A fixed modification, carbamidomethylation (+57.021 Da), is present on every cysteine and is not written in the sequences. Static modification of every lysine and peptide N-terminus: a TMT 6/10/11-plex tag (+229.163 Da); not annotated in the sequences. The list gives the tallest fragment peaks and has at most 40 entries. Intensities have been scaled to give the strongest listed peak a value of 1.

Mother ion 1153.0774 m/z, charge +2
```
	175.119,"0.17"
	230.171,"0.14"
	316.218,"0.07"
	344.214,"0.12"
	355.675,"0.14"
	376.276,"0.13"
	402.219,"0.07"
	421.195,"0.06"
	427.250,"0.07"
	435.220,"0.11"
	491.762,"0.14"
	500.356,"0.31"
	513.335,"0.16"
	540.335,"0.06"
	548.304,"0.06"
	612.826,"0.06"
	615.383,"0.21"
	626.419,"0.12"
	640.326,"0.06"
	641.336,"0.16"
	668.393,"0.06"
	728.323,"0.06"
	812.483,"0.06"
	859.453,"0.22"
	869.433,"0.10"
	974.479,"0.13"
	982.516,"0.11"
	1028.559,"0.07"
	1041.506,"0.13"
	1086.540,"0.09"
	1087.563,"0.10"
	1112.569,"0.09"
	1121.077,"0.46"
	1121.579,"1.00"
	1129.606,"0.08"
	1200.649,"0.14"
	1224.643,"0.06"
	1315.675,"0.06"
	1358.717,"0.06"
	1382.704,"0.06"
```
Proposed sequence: NM(+15.99)LQEEDLIDEDDILVR, 0.99
Error: +1.9 ppm; Explained intensity: 63%; Backbone bonds with an ion: 9 of 16; Species: Mus musculus; Observed mass: 2304.140 Da
Peak annotations:
mz,ion
175.119,y1
230.171,whole tag
316.218,a1
344.214,b1
427.250,b2-CH4SO
500.356,y4
540.335,b3-CH4SO
615.383,y5
668.393,b4-CH4SO
859.453,y7
974.479,y8
1041.506,b7-CH4SO
1087.563,y9
1121.077,precursor-CH4SO 2+
1121.579,precursor-CH4SO 2+ 13C
1200.649,y10
1315.675,y11
1382.704,b10-CH4SO

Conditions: The sample was sourced from Mus musculus. Sample details: strain: NOD; fraction: HiRIEF fraction 02. The peptides result from digestion with trypsin. Fragmentation was carried out by HCD, with Q Exactive HF as the instrument.